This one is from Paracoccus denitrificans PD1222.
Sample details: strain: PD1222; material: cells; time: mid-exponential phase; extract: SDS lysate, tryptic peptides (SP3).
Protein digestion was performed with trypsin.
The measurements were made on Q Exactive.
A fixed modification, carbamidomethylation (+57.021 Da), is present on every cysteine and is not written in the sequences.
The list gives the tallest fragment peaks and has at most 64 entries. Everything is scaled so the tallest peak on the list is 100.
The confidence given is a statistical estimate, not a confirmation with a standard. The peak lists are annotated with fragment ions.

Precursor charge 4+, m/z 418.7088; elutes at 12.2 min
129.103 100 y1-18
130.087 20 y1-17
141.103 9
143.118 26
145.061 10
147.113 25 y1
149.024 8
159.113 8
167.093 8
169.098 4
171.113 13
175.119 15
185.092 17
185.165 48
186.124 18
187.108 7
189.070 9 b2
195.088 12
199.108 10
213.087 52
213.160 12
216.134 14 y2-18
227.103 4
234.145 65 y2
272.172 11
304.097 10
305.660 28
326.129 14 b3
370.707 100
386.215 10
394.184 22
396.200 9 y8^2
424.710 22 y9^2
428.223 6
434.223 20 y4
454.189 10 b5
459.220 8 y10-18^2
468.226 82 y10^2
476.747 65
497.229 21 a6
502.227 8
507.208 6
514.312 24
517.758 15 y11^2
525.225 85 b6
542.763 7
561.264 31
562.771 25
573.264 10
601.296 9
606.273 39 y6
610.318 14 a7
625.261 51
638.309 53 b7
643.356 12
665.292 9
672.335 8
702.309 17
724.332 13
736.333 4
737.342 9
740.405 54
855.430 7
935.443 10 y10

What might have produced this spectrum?
MGHAGAIVSGGKGDAESK (prob. 99%)
Another precursor seems to contribute: MGDPDPEKNPR, charge 3, m/z 419.20; its peaks: y1 (175.12), y2 (272.17), b3 (304.10), y3 (386.22), y4 (514.31), y5 (643.36), y6 (740.41), y7 (855.43)